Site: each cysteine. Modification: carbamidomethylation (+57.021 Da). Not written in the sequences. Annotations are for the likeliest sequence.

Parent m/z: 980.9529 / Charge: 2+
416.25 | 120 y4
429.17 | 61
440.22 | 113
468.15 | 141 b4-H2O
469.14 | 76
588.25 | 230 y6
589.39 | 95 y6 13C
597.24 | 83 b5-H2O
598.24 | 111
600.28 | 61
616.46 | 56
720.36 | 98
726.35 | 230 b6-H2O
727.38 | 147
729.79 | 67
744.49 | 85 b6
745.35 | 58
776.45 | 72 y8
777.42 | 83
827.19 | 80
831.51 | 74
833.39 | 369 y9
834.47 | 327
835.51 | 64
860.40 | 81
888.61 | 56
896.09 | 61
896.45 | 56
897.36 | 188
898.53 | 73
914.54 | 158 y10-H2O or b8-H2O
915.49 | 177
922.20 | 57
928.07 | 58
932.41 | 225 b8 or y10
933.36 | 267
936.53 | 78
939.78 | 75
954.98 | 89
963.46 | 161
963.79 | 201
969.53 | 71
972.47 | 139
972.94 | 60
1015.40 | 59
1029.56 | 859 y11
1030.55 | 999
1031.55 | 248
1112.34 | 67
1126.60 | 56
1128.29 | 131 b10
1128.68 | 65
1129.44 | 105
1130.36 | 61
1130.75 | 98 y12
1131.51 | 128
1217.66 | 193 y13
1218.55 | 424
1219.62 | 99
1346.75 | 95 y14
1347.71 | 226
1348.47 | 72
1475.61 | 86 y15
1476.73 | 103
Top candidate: ELGWEESTPVGGMGDGLAR
Conf.: almost certain, 99%
Runners-up: none close
Mods: none
Chemical formula: C83H129N23O30S
Intensity explained: 35%
Cleavages seen: 9 of 18
Species: Prymnesium parvum

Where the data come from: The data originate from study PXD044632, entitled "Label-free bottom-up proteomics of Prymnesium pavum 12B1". organism=Prymnesium parvum. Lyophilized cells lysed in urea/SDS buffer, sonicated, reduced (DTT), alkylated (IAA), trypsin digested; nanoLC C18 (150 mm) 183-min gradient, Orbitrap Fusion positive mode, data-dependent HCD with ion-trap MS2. Experimental condition: strain: 12B1; material: lyophilized cell pellet; extract: tryptic peptides (urea/SDS lysate). Protein cleavage by trypsin. Data were collected with CID fragmentation on Orbitrap Fusion. Expect fragment mass errors of up to 0.5 m/z.